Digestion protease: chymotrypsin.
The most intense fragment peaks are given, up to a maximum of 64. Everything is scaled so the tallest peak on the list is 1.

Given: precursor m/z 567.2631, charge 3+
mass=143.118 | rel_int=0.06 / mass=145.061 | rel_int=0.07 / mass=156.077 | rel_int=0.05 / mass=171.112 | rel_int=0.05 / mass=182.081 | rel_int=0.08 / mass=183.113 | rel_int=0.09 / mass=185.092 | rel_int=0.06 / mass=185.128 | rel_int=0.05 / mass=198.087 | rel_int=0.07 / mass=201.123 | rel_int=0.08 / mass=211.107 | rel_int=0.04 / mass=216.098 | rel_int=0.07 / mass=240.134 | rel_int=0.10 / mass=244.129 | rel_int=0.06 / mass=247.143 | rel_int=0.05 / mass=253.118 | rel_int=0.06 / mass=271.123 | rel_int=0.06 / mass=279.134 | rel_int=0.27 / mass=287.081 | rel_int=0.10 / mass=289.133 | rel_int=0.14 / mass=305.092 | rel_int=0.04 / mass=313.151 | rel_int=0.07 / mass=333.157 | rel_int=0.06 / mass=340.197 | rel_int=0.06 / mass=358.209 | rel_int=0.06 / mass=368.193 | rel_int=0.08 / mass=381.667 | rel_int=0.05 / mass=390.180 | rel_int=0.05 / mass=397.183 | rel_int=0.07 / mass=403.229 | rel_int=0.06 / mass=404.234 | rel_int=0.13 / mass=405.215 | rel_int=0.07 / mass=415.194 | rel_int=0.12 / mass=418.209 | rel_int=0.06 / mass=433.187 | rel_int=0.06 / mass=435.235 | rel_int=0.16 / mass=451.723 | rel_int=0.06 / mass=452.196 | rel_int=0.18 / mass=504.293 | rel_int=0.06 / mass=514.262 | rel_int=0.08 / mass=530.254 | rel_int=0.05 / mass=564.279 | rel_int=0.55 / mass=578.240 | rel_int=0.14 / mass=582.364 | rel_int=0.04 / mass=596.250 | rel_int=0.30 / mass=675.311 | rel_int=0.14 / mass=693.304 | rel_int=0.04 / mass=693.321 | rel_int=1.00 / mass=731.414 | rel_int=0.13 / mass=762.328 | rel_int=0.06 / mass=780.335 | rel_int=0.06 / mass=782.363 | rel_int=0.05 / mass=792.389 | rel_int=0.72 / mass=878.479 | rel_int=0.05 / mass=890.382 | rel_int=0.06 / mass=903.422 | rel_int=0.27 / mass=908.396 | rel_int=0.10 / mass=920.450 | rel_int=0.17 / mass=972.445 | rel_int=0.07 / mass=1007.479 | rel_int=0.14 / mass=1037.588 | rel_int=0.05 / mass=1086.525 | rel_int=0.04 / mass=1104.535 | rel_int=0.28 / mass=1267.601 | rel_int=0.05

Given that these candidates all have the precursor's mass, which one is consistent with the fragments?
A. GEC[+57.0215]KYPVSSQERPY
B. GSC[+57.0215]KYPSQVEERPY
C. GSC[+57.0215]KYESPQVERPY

B. Matched b and y fragment ions: 4 for A, 16 for B and 10 for C.

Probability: 99%
Explained peaks:
693.321 → y5
792.389 → y6
564.279 → y4
596.250 → b5
1104.535 → y9
279.134 → y2
903.422 → y7-NH3
452.196 → C[+57.0215]KY internal
920.450 → y7
435.235 → y3
675.311 → y5-H2O
289.133 → C[+57.0215]K internal
578.240 → b5-H2O
415.194 → EER internal
908.396 → b8
287.081 → b3-H2O
514.262 → VEER internal
182.081 → y1
198.087 → SQ-H2O internal
397.183 → EER-H2O internal
145.061 → b2
313.151 → PSQ internal
216.098 → SQ internal
433.187 → b4
890.382 → b8-H2O
780.335 → b7
185.092 → PS internal
451.723 → y7-H2O²⁺
418.209 → y3-NH3
762.328 → b7-H2O
381.667 → b7-H2O²⁺
1267.601 → y10
693.304 → b6
1086.525 → y9-H2O
305.092 → b3